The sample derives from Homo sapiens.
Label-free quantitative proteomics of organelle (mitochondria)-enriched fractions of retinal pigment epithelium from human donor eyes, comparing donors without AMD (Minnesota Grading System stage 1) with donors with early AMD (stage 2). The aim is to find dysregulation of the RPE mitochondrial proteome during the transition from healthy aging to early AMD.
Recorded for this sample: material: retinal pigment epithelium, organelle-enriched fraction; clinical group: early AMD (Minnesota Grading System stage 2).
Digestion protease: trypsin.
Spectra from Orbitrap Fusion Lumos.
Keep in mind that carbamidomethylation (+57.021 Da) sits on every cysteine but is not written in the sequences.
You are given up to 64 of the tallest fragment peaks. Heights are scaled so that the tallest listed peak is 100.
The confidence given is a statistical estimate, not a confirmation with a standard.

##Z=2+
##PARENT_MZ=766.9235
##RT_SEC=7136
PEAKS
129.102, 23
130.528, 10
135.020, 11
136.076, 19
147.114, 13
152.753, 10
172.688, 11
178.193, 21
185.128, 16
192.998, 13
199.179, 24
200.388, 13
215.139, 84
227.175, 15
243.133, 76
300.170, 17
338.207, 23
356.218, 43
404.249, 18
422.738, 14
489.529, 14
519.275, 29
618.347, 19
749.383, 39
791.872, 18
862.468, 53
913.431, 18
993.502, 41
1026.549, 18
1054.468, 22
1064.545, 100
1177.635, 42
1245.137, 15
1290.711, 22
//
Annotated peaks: 147.114 (y1); 404.249 (y3); 519.275 (y4); 618.347 (y5); 749.383 (y6); 862.468 (y7); 993.502 (y8); 1064.545 (y9); 1177.635 (y10); 1290.711 (y11); 243.133 (b2); 356.218 (b3); 129.102 (y1-18); 422.738 (y7-18^2); 338.207 (b3-18); 215.139 (a2); 185.128 (int(LA)); 199.179 (int(IL-28)); 227.175 (int(IL))
Sequence: EILLAMLMVDKEK
Conf.: 99%
Lower-ranked matches: none close
Mods: none
Formula: C68H121N15O20S2
Calculated mass: 1531.8354 Da
Error: -1.9 ppm
Explained intensity: 75%
Cleavages seen: 10 of 12
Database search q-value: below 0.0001
Residues the ladder does not order: E1-I2, K11-E12